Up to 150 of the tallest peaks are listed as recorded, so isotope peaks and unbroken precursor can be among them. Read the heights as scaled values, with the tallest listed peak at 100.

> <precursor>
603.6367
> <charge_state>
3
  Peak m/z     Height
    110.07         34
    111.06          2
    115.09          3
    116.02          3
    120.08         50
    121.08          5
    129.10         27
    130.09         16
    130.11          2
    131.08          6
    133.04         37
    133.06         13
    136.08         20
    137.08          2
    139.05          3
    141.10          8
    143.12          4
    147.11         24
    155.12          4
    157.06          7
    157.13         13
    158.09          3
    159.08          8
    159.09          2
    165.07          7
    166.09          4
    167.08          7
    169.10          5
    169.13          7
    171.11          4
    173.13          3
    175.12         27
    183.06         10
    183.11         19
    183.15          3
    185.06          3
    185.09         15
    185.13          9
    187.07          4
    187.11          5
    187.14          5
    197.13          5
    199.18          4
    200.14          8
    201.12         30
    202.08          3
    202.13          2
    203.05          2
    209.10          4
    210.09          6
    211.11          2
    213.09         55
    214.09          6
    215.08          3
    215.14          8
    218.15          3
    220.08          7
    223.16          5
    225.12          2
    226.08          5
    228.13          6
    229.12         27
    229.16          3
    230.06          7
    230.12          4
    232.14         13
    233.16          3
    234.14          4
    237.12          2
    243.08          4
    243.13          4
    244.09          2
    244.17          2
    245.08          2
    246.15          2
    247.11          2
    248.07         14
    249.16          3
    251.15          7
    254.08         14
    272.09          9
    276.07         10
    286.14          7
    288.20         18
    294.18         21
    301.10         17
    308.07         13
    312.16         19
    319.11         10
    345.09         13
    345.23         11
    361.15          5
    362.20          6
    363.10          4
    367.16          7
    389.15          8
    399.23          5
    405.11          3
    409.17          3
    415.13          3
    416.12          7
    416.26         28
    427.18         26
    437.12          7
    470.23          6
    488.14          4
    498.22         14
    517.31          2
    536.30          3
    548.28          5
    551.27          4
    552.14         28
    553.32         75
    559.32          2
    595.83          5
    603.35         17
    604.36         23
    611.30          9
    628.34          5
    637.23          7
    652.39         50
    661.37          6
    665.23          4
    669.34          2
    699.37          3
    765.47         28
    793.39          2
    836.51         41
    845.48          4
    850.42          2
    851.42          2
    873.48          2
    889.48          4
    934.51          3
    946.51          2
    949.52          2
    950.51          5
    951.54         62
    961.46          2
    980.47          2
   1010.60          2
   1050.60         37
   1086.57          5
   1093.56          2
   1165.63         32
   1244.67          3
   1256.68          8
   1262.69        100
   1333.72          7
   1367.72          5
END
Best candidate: LDC(+57.02)SAPDVDALVHALGR (0.99)
PTMs: carbamidomethylation on C3 | Bonds covered: 15 of 16 | Protein: Integrator complex subunit 9 (LOC118278270, A0A2H1WHU2) | Species: Spodoptera frugiperda | Measured neutral mass: 1807.888 Da | Order taken from the database: L1-D2
Peaks accounted for:
* 175.12 = y1 +R
* 232.14 = y2 +G
* 345.23 = y3 +L
* 416.26 = y4 +A
* 553.32 = y5 +H
* 652.39 = y6 +V
* 765.47 = y7 +L
* 836.51 = y8 +A
* 951.54 = y9 +D
* 1050.60 = y10 +V
* 1165.63 = y11 +D
* 1262.69 = y12 +P
* 1333.72 = y13 +A
* 229.12 = b2 +LD
* 389.15 = b3 +C(+57.02)
* 158.09 = y1-NH3
* 536.30 = y5-NH3
* 934.51 = y9-NH3
* 1244.67 = y12-H2O
* 211.11 = b2-H2O
* 201.12 = a2
* 361.15 = a3
* 131.08 = internal SA-CO
* 141.10 = internal AP-CO
* 143.12 = internal LG-CO
* 157.13 = internal AL-CO
* 159.08 = internal SA
* 169.10 = internal AP
* 171.11 = internal LG
* 185.09 = internal PD-CO
* 185.13 = internal AL
* 187.07 = internal DA
* 209.10 = internal HA
* 213.09 = internal PD
* 220.08 = internal C(+57.02)S-CO
* 230.06 = internal C(+57.02)S-H2O
* 248.07 = internal C(+57.02)S
* 276.07 = internal DC(+57.02)
* 286.14 = internal VDA
* 301.10 = internal C(+57.02)SA-H2O
* 312.16 = internal PDV
* 319.11 = internal C(+57.02)SA
* 345.09 = internal DC(+57.02)S-H2O
* 363.10 = internal DC(+57.02)S
* 399.23 = internal VDAL
* 427.18 = internal PDVD
* 498.22 = internal PDVDA
* 611.30 = internal PDVDAL
* 110.07 = Imm-H
* 133.04 = Imm-C(cam)
* 202.13 = a2 iso1
* 214.09 = internal PD iso1

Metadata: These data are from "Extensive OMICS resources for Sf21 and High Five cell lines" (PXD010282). The study's record names Spodoptera frugiperda and Trichoplusia ni. Recorded for this sample: strain: Sf21; material: cells; extract: tryptic peptides, high pH reversed-phase prefractionated; method: MaxQuant Andromeda peak list, HCD FTMS. enzyme=trypsin. Where isotope peaks gave a fragment's charge, it was converted to its singly charged m/z.